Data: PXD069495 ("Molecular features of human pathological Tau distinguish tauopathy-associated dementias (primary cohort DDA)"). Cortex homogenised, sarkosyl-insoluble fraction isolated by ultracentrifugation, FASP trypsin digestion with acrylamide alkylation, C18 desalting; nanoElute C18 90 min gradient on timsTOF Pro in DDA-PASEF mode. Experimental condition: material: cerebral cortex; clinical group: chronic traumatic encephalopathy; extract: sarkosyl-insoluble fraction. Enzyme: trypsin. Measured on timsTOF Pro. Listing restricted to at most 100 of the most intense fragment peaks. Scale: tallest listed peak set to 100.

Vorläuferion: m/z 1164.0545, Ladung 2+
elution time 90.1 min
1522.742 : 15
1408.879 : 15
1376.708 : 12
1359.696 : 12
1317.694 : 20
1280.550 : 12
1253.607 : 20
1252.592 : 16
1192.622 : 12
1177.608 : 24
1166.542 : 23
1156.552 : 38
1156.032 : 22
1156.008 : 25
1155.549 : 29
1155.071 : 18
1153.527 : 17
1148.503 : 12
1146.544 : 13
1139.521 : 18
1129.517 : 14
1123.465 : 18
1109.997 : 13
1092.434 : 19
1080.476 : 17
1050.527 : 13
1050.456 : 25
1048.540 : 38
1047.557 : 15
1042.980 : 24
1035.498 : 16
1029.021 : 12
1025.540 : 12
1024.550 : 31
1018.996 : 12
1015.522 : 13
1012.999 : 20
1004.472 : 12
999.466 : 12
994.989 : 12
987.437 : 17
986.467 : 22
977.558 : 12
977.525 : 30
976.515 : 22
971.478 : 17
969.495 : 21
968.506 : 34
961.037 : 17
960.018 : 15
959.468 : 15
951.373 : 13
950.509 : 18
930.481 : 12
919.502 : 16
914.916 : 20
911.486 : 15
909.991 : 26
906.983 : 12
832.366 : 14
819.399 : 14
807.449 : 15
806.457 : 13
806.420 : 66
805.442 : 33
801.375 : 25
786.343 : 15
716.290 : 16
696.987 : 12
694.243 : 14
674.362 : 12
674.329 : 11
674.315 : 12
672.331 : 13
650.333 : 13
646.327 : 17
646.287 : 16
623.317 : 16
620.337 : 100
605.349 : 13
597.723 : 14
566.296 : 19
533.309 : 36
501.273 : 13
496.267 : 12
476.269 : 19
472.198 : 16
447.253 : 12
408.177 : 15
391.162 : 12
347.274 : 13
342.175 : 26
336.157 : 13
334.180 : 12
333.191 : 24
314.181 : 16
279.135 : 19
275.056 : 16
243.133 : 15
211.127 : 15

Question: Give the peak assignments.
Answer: 243.133 (b2) | 333.191 (y3) | 533.309 (y5) | 620.337 (y6) | 646.327 (a6) | 674.315 (b6) | 806.420 (y7) | 919.502 (y8) | 976.515 (y9) | 1042.980 (y19²⁺) | 1047.557 (y10) | 1050.456 (b9) | 1155.549 (precursor-NH3²⁺) | 1280.550 (b11) | 1522.742 (y14-NH3)

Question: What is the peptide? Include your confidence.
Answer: LELSGC[Propionamide]NDFTEAGLWSSLSAR
Confidence in the match: 0.99

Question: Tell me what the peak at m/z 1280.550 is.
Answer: The peak at m/z 1280.550 is b11: the first 11 residues (LELSGCNDFTE), charge 1+.

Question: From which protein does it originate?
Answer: F-box/LRR-repeat protein 16 (FBXL16, Q8N461), residues 223 to 243.